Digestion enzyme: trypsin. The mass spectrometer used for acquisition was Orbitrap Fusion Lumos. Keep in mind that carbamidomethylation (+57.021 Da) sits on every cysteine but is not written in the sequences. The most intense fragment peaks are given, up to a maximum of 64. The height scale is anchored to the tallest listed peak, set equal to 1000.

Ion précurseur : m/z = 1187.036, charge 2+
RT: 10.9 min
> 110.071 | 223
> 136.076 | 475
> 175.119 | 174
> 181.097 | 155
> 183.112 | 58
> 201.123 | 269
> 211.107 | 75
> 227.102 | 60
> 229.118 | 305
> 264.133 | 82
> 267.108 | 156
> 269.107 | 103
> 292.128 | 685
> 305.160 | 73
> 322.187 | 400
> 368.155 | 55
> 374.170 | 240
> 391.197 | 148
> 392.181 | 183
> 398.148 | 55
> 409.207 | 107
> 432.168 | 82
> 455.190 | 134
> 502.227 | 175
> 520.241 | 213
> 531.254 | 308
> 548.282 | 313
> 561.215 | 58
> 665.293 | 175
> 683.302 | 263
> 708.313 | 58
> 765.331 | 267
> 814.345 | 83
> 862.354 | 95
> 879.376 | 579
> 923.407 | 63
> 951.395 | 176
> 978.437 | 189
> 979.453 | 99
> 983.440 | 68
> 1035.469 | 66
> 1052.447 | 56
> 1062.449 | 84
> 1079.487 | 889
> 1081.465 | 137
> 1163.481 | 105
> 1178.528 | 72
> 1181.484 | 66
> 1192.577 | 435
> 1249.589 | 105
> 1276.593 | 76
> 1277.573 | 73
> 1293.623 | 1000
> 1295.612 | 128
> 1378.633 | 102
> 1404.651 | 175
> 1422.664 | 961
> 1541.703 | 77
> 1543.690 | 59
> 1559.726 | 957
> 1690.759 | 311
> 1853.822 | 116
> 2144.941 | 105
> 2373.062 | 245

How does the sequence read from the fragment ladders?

The neutral mass of the precursor (m/z 1187.036, 2+) is 2372.057 Da.

y ions in order from the C-terminus, measured from water plus a proton (19.018):
y1 175.119: +156.101 = R
y2 322.187: +147.068 = F
y4 548.282: +226.095 = tentatively E + P, order unknown
y5 708.313: +160.031 = C(+57.02)
y6 765.331: +57.018 = G
y7 879.376: +114.045 = N
y8 978.437: +99.061 = V
y9 1079.487: +101.050 = T
y10 1192.577: +113.090 = L/I
y11 1293.623: +101.046 = T
y12 1422.664: +129.041 = E
y13 1559.726: +137.062 = H
y14 1690.759: +131.033 = M
y15 1853.822: +163.063 = Y
y17 2144.941: +291.119 = tentatively Q + Y, order unknown
The last y ion falls 228.12 short of MH+, which corresponds to tentatively D + L/I, or E + V, order unknown

The b ions, taken from the N-terminus, build up from a proton (1.007):
b2 229.118: +228.111 = tentatively D + L/I, or E + V, or M + P, order unknown
b3 392.181: +163.063 = Y
b4 520.241: +128.060 = Q
b5 683.302: +163.061 = Y
b6 814.345: +131.043 = M
b7 951.395: +137.050 = H
b9 1181.484: +230.089 = tentatively E + T, or M + V, order unknown

Reading, N- to C-terminus: (228.111 Da)YQYMHETLTVNGC(226.095 Da)FR (unresolved stretches are given as masses). L stands for leucine or isoleucine, which have the same mass.

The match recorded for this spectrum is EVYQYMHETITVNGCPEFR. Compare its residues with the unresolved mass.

228.111 = EV (calculated 228.111)
226.095 = PE (calculated 226.095)
The whole peptide comes to 2372.057 Da, against 2372.057 measured.

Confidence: 0.99
Ions assigned:
110.071  H immonium
136.076  Y immonium
175.119  y1
201.123  a2
211.107  b2-H2O
227.102  internal PE
229.118  b2
264.133  internal YQ-CO
267.108  internal HE
269.107  internal MH
292.128  internal YQ
305.160  y2-NH3
322.187  y2
368.155  internal HET
374.170  b3-H2O
391.197  internal VYQ
392.181  b3
398.148  internal MHE
432.168  internal YMH
455.190  internal YQY
502.227  b4-H2O
520.241  b4
531.254  y4-NH3
548.282  y4
561.215  internal YMHE
665.293  b5-H2O
683.302  b5
708.313  y5
765.331  y6
814.345  b6
862.354  y7-NH3
879.376  y7
923.407  a7
951.395  b7
978.437  y8
1079.487  y9
1163.481  b9-H2O
1178.528  p-NH3++
1181.484  b9
1192.577  y10
1276.593  y11-NH3
1293.623  y11
1404.651  y12-H2O
1422.664  y12
1541.703  y13-H2O
1559.726  y13
1690.759  y14
1853.822  y15
2144.941  y17
2373.062  p